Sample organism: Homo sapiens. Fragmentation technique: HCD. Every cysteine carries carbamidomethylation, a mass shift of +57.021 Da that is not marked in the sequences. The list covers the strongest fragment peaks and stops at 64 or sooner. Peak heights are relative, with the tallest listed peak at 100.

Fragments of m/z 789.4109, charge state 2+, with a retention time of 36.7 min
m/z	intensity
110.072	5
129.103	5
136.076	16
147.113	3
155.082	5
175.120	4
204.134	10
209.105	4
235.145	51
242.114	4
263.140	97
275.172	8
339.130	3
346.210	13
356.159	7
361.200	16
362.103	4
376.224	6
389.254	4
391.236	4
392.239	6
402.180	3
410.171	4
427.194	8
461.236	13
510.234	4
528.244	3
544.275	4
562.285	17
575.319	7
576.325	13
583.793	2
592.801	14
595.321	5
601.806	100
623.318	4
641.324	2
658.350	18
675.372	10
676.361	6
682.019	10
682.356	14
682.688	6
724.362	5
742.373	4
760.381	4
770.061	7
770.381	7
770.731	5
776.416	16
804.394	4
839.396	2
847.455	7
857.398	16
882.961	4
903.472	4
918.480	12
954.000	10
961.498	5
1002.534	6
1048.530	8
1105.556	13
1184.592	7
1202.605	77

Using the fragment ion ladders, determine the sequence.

With m/z 789.4109 and charge 2+, the precursor has a neutral mass of 1576.807 Da.

y ladder (C-terminus first), start = water + proton (19.018):
y1 147.113: +128.095 = K
y2 204.134: +57.021 = G
y3 275.172: +71.038 = A
y4 346.210: +71.038 = A
y5 461.236: +115.026 = maybe D
y6 562.285: +101.049 = T
y7 675.372: +113.087 = L/I
y8 776.416: +101.044 = T
y9 847.455: +71.039 = A
y10 961.498: +114.043 = N
y11 1048.530: +87.032 = S
y12 1105.556: +57.026 = G
y13 1202.605: +97.049 = P
Difference between MH+ and the last y ion: 375.21 = residues left unassigned

Reading from the N-terminal end, the b series starts at a proton (1.007):
b2 263.140: +262.133 = a gap consistent with V + Y
b3 376.224: +113.084 = L/I

The steps fix <262.133>LPGSNATLT<115.026>AAGK, where a mass stands for residues that they leave open. Each L may be isoleucine.

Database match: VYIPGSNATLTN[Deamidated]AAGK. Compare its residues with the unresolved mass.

262.133: VY, 262.132 by calculation
115.026: N[Deamidated], 115.027 by calculation
Total: 1576.810 Da calculated, 1576.807 Da from the precursor.

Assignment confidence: 90%
Fragment annotation:
- y1 +K, 147.113
- y2 +G, 204.134
- y3 +A, 275.172
- y4 +A, 346.210
- y5 +N[Deamidated], 461.236
- y6 +T, 562.285
- y7 +L, 675.372
- y8 +T, 776.416
- y9 +A, 847.455
- y10 +N, 961.498
- y11 +S, 1048.530
- y12 +G, 1105.556
- y13 +P, 1202.605
- y13²⁺, 601.806
- y14²⁺ +I, 658.350
- b2 +VY, 263.140
- b3 +I, 376.224
- y1-H2O, 129.103
- y6-H2O, 544.275
- y13-H2O, 1184.592
- y13-H2O²⁺, 592.801
- a2, 235.145
- PG internal, 155.082
- PGS internal, 242.114
- PGSN internal, 356.159
- PGSNA internal, 427.194
- PGSNAT internal, 528.244
- imm(Y), 136.076